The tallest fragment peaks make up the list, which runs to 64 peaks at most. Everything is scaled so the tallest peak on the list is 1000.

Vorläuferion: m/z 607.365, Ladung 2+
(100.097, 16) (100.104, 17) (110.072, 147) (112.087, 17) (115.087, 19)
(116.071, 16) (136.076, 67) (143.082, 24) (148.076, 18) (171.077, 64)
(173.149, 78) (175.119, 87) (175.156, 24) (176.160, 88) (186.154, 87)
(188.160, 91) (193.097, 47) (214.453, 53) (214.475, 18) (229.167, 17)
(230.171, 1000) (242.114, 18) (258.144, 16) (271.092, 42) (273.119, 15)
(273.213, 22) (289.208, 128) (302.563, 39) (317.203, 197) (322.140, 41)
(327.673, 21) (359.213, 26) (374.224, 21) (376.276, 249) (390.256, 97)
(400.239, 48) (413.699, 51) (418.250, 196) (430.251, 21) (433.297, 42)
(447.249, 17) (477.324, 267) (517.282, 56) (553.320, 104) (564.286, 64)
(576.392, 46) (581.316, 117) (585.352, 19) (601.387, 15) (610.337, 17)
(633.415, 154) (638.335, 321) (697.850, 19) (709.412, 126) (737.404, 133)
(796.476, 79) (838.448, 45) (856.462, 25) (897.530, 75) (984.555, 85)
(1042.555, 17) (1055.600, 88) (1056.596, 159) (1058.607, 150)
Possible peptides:
* (+229.16)-STYGVTK(+229.16) (0.99)
Modifications: a TMT 6/10/11-plex tag on the N-terminus and a TMT 6/10/11-plex tag on K7
Monoisotopic mass: 1212.7120 Da
Matched intensity: 64%
Bond coverage: 6 of 6
Source protein: Heterogeneous nuclear ribonucleoprotein U-like protein 2 (Hnrnpul2, Q00PI9)
Protein positions: 281-287
Fragment annotation: 230.171 tag ion; 638.335 b4; 477.324 y2; 376.276 y1; 317.203 b1; 418.250 b2; 633.415 y4; 737.404 b5; 289.208 a1; 709.412 a5; 581.316 b3; 553.320 a3; 390.256 a2; 796.476 y5; 897.530 y6; 136.076 immonium Y; 400.239 b2-H2O; 576.392 y3; 838.448 b6; 322.140 TYG internal; 610.337 a4; 258.144 GVT internal

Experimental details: Sample source (organism): Mus musculus. Sample details: material: skeletal muscle. The proteins had been digested by trypsin. The mass spectrometer was Q Exactive HF.